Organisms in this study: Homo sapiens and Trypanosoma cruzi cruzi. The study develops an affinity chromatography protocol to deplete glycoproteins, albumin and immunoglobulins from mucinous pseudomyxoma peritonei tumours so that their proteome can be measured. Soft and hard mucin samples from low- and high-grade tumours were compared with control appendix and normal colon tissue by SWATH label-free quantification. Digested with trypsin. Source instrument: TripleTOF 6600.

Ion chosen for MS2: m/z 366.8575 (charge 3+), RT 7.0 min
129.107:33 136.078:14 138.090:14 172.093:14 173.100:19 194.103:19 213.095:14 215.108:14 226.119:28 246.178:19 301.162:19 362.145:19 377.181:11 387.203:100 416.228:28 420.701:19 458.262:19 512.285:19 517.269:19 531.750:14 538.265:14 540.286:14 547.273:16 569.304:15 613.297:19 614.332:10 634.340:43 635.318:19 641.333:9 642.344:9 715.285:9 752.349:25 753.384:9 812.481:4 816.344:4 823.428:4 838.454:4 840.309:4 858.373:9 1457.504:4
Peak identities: {"387.203": "b3", "613.297": "b5", "194.103": "b3^2"}
Peptide: ERTEPVDPR (prob. 35%) or anything else (prob. 65%)